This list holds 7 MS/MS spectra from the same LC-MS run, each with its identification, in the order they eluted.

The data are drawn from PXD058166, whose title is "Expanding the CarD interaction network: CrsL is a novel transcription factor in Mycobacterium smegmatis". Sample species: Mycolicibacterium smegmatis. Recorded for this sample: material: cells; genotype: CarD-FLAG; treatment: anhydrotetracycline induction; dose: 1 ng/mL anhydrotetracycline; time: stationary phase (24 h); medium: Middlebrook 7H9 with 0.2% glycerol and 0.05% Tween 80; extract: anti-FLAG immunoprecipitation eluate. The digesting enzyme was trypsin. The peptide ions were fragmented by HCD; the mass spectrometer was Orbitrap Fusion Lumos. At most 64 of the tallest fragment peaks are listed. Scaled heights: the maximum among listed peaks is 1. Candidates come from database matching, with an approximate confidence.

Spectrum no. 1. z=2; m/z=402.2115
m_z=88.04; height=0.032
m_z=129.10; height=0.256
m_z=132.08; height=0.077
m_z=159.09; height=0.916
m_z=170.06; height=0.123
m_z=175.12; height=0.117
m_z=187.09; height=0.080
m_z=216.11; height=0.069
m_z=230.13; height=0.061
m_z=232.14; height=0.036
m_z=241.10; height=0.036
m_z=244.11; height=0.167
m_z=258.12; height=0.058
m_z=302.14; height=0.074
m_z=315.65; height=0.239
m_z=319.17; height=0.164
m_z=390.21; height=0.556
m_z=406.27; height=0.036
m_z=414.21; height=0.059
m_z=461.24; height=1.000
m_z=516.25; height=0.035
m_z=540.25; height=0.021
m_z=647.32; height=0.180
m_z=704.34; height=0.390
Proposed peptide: VGWAASGR
Confidence in the match: very strong, 99%
Chemical formula: C35H54N12O10
Assigned peaks:
129.10: a2
159.09: immonium W
175.12: y1
216.11: int GW-CO
230.13: int WA-CO
232.14: y2
244.11: int GW
258.12: int WA
302.14: y3-NH3
315.65: y6-NH3(2+)
319.17: y3
390.21: y4
414.21: b4
461.24: y5
647.32: y6
704.34: y7

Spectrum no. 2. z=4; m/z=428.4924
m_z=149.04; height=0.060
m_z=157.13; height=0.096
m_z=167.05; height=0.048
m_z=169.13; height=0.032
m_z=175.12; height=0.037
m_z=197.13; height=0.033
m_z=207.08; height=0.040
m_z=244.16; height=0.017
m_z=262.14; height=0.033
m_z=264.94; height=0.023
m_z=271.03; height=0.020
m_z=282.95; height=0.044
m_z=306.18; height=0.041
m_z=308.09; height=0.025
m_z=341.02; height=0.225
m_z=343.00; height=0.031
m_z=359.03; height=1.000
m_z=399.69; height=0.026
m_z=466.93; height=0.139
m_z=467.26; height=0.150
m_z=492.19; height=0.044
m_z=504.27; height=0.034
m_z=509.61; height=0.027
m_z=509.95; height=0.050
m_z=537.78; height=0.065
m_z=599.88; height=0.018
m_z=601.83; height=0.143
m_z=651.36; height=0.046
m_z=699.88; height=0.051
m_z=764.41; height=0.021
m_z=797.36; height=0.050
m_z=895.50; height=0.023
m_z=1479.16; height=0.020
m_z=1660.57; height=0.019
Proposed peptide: AIGAPVKADRLDVTER
Confidence in the match: strong, 90%
Chemical formula: C73H127N23O24
Assigned peaks:
157.13: a2
175.12: y1
466.93: y12(3+)
467.26: y12(3+)+i
504.27: y4
509.61: y14(3+)
537.78: y9(2+)
601.83: y10(2+)
651.36: y11(2+)
699.88: y12(2+)

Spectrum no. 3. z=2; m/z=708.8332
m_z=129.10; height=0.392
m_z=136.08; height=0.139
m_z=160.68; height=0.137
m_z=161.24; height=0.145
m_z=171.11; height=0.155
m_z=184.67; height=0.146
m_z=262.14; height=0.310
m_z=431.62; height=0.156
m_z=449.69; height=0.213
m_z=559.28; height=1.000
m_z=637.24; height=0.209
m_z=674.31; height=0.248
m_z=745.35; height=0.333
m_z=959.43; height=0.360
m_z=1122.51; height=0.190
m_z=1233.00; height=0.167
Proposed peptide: LGTDADVADPDATR
Confidence in the match: strong, 90%
Chemical formula: C57H93N17O25
Assigned peaks:
171.11: b2
559.28: y5
674.31: y6
745.35: y7
959.43: y9

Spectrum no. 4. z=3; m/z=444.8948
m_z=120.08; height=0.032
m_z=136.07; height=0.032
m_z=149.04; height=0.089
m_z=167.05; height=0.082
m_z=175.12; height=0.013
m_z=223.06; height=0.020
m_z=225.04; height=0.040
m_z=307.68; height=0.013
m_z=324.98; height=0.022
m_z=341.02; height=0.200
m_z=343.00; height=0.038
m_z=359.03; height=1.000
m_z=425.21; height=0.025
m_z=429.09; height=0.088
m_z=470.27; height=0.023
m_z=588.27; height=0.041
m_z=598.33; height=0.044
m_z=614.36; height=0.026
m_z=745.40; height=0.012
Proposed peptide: RIAEAGFYSYR
Confidence in the match: strong, 90%
Chemical formula: C61H89N17O17
Assigned peaks:
120.08: immonium F
136.07: immonium Y
175.12: y1
425.21: y3
470.27: b4
588.27: y4
598.33: b6
745.40: b7

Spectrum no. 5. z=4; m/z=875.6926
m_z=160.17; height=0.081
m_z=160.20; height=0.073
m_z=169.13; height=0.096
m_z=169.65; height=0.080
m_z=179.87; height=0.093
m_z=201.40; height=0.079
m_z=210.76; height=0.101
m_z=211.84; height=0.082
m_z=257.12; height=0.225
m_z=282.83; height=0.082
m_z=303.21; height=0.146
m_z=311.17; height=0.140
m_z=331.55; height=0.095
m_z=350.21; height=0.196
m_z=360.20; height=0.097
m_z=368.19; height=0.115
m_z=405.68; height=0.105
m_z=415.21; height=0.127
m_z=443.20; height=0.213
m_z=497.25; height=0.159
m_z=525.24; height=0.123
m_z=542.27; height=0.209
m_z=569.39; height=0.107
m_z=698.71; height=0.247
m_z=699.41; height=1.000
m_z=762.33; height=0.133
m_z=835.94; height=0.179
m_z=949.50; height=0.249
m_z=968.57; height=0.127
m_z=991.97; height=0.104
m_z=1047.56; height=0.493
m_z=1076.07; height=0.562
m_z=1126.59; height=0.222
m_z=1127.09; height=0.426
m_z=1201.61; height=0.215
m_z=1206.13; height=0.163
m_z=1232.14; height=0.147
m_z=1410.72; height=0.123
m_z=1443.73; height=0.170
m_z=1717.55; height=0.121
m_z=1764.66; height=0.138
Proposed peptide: AGQWVADQYASATGPVNIVQLEGTTGADPAIDRK
Confidence in the match: strong, 90%
Chemical formula: C152H239N43O52
Assigned peaks:
257.12: b3
303.21: y2
311.17: int PVN
350.21: y6(2+)
368.19: int GPVN
415.21: a4
443.20: b4
525.24: b5-NH3
542.27: b5
698.71: y20(3+)
699.41: y6
835.94: y16(2+)
949.50: y18(2+)
1047.56: y20(2+)
1076.07: y21(2+)
1126.59: y22(2+)
1127.09: y22(2+)+i
1201.61: y12
1232.14: y25-H2O(2+)
1443.73: y14

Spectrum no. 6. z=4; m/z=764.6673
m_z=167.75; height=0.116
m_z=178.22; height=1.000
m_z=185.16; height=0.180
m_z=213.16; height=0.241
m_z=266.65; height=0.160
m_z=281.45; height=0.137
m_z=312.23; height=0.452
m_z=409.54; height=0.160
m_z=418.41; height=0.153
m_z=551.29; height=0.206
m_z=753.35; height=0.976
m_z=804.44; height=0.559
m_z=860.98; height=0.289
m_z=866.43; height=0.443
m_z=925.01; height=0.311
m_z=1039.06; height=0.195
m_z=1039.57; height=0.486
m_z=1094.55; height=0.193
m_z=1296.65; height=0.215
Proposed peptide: VIVLPYDKHIAAGTEIQLDLLSDTFQR
Confidence in the match: strong, 90%
Chemical formula: C139H223N35O42
Assigned peaks:
185.16: a2
213.16: b2
312.23: b3
551.29: y4
753.35: y6
804.44: b15(2+)
860.98: b16(2+)
866.43: y7
925.01: b17(2+)
1039.06: b19(2+)
1094.55: y9

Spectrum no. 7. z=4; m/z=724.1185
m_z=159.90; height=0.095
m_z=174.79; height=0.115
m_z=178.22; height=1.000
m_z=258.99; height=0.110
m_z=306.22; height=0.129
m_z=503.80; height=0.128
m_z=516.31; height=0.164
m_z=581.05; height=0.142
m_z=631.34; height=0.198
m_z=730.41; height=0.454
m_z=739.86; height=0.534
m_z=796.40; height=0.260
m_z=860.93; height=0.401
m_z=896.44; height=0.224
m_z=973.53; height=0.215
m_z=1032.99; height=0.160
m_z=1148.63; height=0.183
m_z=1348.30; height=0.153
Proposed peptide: ERVEQTAHELLDGLEAESGVVDIVER
Confidence in the match: strong, 90%
Chemical formula: C122H201N35O46
Assigned peaks:
516.31: y4
631.34: y5
730.41: y6
739.86: b13(2+)
796.40: b14(2+)
860.93: b15(2+)
896.44: b16(2+)
973.53: y9
1032.99: b19(2+)